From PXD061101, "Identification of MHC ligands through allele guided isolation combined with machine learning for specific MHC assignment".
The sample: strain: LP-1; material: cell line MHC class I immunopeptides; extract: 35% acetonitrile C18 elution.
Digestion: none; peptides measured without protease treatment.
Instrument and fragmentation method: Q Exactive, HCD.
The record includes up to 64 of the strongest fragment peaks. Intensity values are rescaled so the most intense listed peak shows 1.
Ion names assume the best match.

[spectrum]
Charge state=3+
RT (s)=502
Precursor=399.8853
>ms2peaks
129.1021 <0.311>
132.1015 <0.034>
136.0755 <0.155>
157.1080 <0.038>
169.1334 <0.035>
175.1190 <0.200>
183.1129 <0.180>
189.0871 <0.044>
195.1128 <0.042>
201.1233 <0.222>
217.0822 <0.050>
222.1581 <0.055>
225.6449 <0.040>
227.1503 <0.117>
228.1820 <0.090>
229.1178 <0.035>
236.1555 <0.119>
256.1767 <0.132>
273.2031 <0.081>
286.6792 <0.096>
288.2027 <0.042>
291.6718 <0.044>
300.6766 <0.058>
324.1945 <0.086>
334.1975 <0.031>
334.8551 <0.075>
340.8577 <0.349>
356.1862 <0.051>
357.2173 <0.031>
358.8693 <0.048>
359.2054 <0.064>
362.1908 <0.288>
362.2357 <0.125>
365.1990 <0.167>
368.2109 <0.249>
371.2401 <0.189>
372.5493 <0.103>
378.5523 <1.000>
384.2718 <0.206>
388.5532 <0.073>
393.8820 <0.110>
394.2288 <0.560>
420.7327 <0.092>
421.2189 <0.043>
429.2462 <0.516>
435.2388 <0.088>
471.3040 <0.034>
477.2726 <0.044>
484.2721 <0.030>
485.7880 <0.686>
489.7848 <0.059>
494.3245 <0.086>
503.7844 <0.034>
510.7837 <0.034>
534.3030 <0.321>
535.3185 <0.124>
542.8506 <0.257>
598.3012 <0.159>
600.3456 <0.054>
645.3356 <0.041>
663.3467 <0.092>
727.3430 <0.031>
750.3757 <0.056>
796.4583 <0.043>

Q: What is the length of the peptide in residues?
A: 9 amino acid residues.

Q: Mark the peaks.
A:
mz,ion
132.1015,y1
136.0755,imm(Y)
227.1503,b4-H2O++
228.1820,a2
236.1555,b4++
256.1767,b2
288.2027,y2
291.6718,b5-H2O++
300.6766,b5++
371.2401,y3-CH4SO
378.5523,parent-CH4SO+++
384.2718,b3
393.8820,parent-H2O+++
435.2388,y3
471.3040,b4
534.3030,y4-CH4SO
598.3012,y4
600.3456,b5
663.3467,y5-CH4SO
727.3430,y5
750.3757,y6-CH4SO

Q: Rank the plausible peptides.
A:
1. RVKSEYM[Oxidation]RL [99%]